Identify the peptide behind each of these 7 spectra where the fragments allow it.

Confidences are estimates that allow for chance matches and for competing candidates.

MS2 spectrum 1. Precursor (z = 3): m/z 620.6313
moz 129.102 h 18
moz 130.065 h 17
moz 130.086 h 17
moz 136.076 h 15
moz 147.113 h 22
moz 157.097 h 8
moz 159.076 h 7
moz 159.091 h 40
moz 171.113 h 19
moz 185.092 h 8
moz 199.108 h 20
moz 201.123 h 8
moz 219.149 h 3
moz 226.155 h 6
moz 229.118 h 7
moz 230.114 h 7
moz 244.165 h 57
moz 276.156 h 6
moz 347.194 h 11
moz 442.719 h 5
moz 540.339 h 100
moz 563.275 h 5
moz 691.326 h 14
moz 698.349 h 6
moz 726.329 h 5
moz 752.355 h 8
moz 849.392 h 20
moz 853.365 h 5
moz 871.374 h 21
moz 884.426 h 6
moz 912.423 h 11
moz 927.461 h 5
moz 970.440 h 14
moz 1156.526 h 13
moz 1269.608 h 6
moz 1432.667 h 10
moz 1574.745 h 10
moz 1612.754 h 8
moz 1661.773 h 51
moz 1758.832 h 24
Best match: unassigned

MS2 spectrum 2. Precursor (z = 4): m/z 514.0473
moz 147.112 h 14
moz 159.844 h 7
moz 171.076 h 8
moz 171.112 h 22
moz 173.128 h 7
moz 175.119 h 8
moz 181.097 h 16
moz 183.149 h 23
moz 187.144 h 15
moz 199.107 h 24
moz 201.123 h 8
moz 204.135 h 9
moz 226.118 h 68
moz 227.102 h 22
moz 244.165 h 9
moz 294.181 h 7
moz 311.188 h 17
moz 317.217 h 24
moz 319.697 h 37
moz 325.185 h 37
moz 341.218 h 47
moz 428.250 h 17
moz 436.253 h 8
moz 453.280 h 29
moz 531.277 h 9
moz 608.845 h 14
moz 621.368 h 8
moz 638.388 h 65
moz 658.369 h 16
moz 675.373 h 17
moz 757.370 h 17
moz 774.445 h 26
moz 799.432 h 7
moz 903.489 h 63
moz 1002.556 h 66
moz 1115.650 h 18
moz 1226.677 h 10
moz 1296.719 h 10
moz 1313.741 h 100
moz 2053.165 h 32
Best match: KVPQVSTPTLVEVS[Formyl]RSLGK (prob. 0.45); or KVPQVSTPTLVEVSRS[Formyl]LGK (prob. 0.45)
Positional isomers that this scan does not fully resolve.
From protein: Albumin (ALB, P02769)
Protein positions: 437-455
Organism: Bos taurus
Peak labels (top candidate):
moz 147.112 h 14 ion y1
moz 159.844 h 7 ion n/a
moz 171.076 h 8 ion n/a
moz 171.112 h 22 ion internal LG
moz 173.128 h 7 ion internal SL-CO
moz 175.119 h 8 ion n/a
moz 181.097 h 16 ion internal TP-H2O
moz 183.149 h 23 ion n/a
moz 187.144 h 15 ion n/a
moz 199.107 h 24 ion internal TP
moz 201.123 h 8 ion internal SL
moz 204.135 h 9 ion y2
moz 226.118 h 68 ion internal PQ
moz 227.102 h 22 ion n/a
moz 244.165 h 9 ion n/a
moz 294.181 h 7 ion n/a
moz 311.188 h 17 ion b6-H2O²⁺
moz 317.217 h 24 ion y3
moz 319.697 h 37 ion n/a
moz 325.185 h 37 ion internal VPQ
moz 341.218 h 47 ion n/a
moz 428.250 h 17 ion n/a
moz 436.253 h 8 ion b4-NH3
moz 453.280 h 29 ion b4
moz 531.277 h 9 ion n/a
moz 608.845 h 14 ion y11²⁺
moz 621.368 h 8 ion b6-H2O
moz 638.388 h 65 ion n/a
moz 658.369 h 16 ion n/a
moz 675.373 h 17 ion y6
moz 757.370 h 17 ion n/a
moz 774.445 h 26 ion y7
moz 799.432 h 7 ion n/a
moz 903.489 h 63 ion y8
moz 1002.556 h 66 ion y9
moz 1115.650 h 18 ion y10
moz 1226.677 h 10 ion n/a
moz 1296.719 h 10 ion y12-NH3
moz 1313.741 h 100 ion y12
moz 2053.165 h 32 ion precursor

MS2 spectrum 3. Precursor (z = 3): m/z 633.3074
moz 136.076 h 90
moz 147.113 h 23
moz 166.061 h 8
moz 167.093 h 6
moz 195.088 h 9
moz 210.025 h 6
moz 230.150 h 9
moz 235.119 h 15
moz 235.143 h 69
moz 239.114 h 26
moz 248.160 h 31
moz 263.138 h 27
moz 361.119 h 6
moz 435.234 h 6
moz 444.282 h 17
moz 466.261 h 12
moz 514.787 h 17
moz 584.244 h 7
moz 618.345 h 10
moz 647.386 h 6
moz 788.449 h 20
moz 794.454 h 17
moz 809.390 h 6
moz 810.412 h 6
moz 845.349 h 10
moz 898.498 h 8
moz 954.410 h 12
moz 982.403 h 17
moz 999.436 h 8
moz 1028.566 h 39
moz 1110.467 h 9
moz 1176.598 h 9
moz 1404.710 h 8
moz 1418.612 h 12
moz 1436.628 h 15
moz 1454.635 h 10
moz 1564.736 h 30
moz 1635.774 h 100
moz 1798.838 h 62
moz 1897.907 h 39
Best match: VYAC[Carbamidomethyl]EVTHQGLSSPVTK + a sodium ion in place of a proton (+21.982 Da) (site open) (prob. 0.90)
Peak labels:
moz 136.076 h 90 ion imm(Y)
moz 147.113 h 23 ion y1
moz 166.061 h 8 ion n/a
moz 167.093 h 6 ion n/a
moz 195.088 h 9 ion n/a
moz 210.025 h 6 ion n/a
moz 230.150 h 9 ion y2-H2O
moz 235.119 h 15 ion n/a
moz 235.143 h 69 ion a2
moz 239.114 h 26 ion internal TH
moz 248.160 h 31 ion y2
moz 263.138 h 27 ion b2
moz 361.119 h 6 ion n/a
moz 435.234 h 6 ion n/a
moz 444.282 h 17 ion y4
moz 466.261 h 12 ion n/a
moz 514.787 h 17 ion n/a
moz 584.244 h 7 ion b10²⁺
moz 618.345 h 10 ion y6
moz 647.386 h 6 ion n/a
moz 788.449 h 20 ion y8
moz 794.454 h 17 ion n/a
moz 809.390 h 6 ion y15-H2O²⁺
moz 810.412 h 6 ion n/a
moz 845.349 h 10 ion b7
moz 898.498 h 8 ion y9-H2O
moz 954.410 h 12 ion a8
moz 982.403 h 17 ion b8
moz 999.436 h 8 ion n/a
moz 1028.566 h 39 ion n/a
moz 1110.467 h 9 ion b9
moz 1176.598 h 9 ion n/a
moz 1404.710 h 8 ion y13
moz 1418.612 h 12 ion n/a
moz 1436.628 h 15 ion b13-H2O
moz 1454.635 h 10 ion b13
moz 1564.736 h 30 ion y14
moz 1635.774 h 100 ion y15
moz 1798.838 h 62 ion y16
moz 1897.907 h 39 ion precursor

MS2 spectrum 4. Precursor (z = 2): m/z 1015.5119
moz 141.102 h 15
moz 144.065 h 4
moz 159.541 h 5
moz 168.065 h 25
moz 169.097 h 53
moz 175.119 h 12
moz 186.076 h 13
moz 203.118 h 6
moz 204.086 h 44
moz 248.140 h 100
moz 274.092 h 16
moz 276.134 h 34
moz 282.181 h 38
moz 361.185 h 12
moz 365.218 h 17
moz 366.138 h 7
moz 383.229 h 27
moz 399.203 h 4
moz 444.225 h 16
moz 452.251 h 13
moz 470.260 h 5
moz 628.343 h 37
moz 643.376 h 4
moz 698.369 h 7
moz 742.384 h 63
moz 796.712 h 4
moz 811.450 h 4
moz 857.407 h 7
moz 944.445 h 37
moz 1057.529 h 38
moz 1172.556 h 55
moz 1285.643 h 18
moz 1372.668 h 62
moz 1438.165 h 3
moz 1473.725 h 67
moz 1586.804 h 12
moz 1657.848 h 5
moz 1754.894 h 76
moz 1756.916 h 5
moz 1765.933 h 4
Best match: [Carbamidomethyl]-AFPALTSLDLSDNPGLGER (prob. 0.65); or anything else (prob. 0.35)
Peak labels:
moz 141.102 h 15 ion internal PA-CO
moz 144.065 h 4 ion n/a
moz 159.541 h 5 ion n/a
moz 168.065 h 25 ion n/a
moz 169.097 h 53 ion internal PA
moz 175.119 h 12 ion y1
moz 186.076 h 13 ion n/a
moz 203.118 h 6 ion n/a
moz 204.086 h 44 ion n/a
moz 248.140 h 100 ion a2
moz 274.092 h 16 ion n/a
moz 276.134 h 34 ion b2
moz 282.181 h 38 ion internal PAL
moz 361.185 h 12 ion y3
moz 365.218 h 17 ion n/a
moz 366.138 h 7 ion n/a
moz 383.229 h 27 ion internal PALT
moz 399.203 h 4 ion n/a
moz 444.225 h 16 ion b4
moz 452.251 h 13 ion n/a
moz 470.260 h 5 ion internal PALTS
moz 628.343 h 37 ion y6
moz 643.376 h 4 ion n/a
moz 698.369 h 7 ion n/a
moz 742.384 h 63 ion y7
moz 796.712 h 4 ion n/a
moz 811.450 h 4 ion n/a
moz 857.407 h 7 ion y8
moz 944.445 h 37 ion y9
moz 1057.529 h 38 ion y10
moz 1172.556 h 55 ion y11
moz 1285.643 h 18 ion y12
moz 1372.668 h 62 ion y13
moz 1438.165 h 3 ion n/a
moz 1473.725 h 67 ion y14
moz 1586.804 h 12 ion y15
moz 1657.848 h 5 ion y16
moz 1754.894 h 76 ion y17
moz 1756.916 h 5 ion n/a
moz 1765.933 h 4 ion n/a

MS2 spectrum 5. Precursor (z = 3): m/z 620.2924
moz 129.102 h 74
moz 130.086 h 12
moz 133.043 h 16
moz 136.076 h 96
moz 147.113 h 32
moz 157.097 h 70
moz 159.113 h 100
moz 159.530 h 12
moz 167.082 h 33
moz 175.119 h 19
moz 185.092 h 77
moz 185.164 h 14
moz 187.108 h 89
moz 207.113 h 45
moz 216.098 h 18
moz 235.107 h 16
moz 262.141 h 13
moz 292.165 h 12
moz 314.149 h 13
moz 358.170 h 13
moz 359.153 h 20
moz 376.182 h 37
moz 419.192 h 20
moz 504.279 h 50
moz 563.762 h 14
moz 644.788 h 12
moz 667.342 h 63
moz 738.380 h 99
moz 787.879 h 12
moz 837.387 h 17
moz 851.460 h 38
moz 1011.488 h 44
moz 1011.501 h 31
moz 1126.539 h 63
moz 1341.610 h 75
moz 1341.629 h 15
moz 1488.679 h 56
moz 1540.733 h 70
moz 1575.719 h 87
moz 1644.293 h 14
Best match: VSPSFSQN[Deamidated]C[Carbamidomethyl]LAYKNDK (prob. 0.99)
Intensity explained: 82%
From protein: Autotaxin (ENPP2, Q13822)
Protein positions: 659-674
Organism: Homo sapiens
Peak labels:
moz 129.102 h 74 ion y1-H2O
moz 130.086 h 12 ion y1-NH3
moz 133.043 h 16 ion imm(C(cam))
moz 136.076 h 96 ion imm(Y)
moz 147.113 h 32 ion y1
moz 157.097 h 70 ion internal SP-CO
moz 159.113 h 100 ion a2
moz 159.530 h 12 ion n/a
moz 167.082 h 33 ion internal SP-H2O
moz 175.119 h 19 ion n/a
moz 185.092 h 77 ion internal SP
moz 185.164 h 14 ion n/a
moz 187.108 h 89 ion b2
moz 207.113 h 45 ion internal SF-CO
moz 216.098 h 18 ion internal SQ
moz 235.107 h 16 ion internal SF
moz 262.141 h 13 ion y2
moz 292.165 h 12 ion internal YK
moz 314.149 h 13 ion n/a
moz 358.170 h 13 ion y3-H2O
moz 359.153 h 20 ion y3-NH3
moz 376.182 h 37 ion y3
moz 419.192 h 20 ion internal SPSF
moz 504.279 h 50 ion y4
moz 563.762 h 14 ion y9²⁺
moz 644.788 h 12 ion n/a
moz 667.342 h 63 ion y5
moz 738.380 h 99 ion y6
moz 787.879 h 12 ion n/a
moz 837.387 h 17 ion n/a
moz 851.460 h 38 ion y7
moz 1011.488 h 44 ion y8
moz 1011.501 h 31 ion n/a
moz 1126.539 h 63 ion n/a
moz 1341.610 h 75 ion y11
moz 1341.629 h 15 ion n/a
moz 1488.679 h 56 ion y12
moz 1540.733 h 70 ion n/a
moz 1575.719 h 87 ion y13
moz 1644.293 h 14 ion n/a

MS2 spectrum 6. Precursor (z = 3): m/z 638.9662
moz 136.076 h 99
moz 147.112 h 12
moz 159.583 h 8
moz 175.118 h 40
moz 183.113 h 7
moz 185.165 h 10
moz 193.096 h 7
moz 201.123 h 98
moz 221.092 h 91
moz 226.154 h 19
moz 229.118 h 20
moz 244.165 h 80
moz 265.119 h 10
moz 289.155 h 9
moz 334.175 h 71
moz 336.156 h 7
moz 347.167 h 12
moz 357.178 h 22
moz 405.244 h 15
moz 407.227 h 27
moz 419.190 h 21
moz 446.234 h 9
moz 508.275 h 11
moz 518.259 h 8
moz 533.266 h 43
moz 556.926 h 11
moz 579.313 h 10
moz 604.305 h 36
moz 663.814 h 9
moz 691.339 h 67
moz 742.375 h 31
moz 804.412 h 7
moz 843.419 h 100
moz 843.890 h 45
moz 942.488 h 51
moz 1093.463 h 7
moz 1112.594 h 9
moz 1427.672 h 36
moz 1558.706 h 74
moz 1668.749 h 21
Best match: no confident match

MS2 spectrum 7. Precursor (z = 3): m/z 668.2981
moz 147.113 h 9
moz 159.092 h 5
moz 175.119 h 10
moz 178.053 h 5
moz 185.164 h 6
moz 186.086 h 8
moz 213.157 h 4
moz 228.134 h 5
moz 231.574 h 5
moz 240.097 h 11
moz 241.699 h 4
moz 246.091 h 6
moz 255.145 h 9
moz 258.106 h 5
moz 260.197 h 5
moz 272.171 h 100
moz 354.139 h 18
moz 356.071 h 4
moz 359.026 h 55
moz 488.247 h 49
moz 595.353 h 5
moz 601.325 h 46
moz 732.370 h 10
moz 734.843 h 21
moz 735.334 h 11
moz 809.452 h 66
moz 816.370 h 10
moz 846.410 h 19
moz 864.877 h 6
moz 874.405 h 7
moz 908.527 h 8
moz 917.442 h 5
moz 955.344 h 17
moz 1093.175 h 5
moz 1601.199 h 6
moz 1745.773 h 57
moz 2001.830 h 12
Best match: EQNYSDDVLANMISEPR with a sodium ion in place of a proton (+21.982 Da) (unlocalised) (prob. 0.90)
From protein: Amyloid-beta precursor protein (APP, P05067)
Protein positions: 569-585
Organism: Homo sapiens
Peak labels:
moz 147.113 h 9 ion n/a
moz 159.092 h 5 ion n/a
moz 175.119 h 10 ion y1
moz 178.053 h 5 ion n/a
moz 185.164 h 6 ion internal VL-CO
moz 186.086 h 8 ion internal AN
moz 213.157 h 4 ion internal VL
moz 228.134 h 5 ion n/a
moz 231.574 h 5 ion n/a
moz 240.097 h 11 ion b2-H2O
moz 241.699 h 4 ion n/a
moz 246.091 h 6 ion internal NM
moz 255.145 h 9 ion y2-NH3
moz 258.106 h 5 ion b2
moz 260.197 h 5 ion n/a
moz 272.171 h 100 ion y2
moz 354.139 h 18 ion b3-H2O
moz 356.071 h 4 ion n/a
moz 359.026 h 55 ion n/a
moz 488.247 h 49 ion y4
moz 595.353 h 5 ion n/a
moz 601.325 h 46 ion y5
moz 732.370 h 10 ion y6
moz 734.843 h 21 ion y13²⁺
moz 735.334 h 11 ion n/a
moz 809.452 h 66 ion n/a
moz 816.370 h 10 ion y14²⁺
moz 846.410 h 19 ion y7
moz 864.877 h 6 ion y15-NH3²⁺
moz 874.405 h 7 ion n/a
moz 908.527 h 8 ion n/a
moz 917.442 h 5 ion y8
moz 955.344 h 17 ion b8-H2O
moz 1093.175 h 5 ion n/a
moz 1601.199 h 6 ion n/a
moz 1745.773 h 57 ion y15
moz 2001.830 h 12 ion n/a

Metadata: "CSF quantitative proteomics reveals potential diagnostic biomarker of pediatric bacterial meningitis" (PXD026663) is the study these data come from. The material is from Homo sapiens. CSF 50 ul, RapigestSF denaturation, DTT reduction, IAM alkylation, overnight trypsin digestion, desalting; nanoLC (EASY-nLC 1000) Q Exactive Plus, 120 min gradient, DDA HCD. The digestion used trypsin. Multiply charged fragments may be listed at their singly charged m/z, since the data were charge-deconvoluted.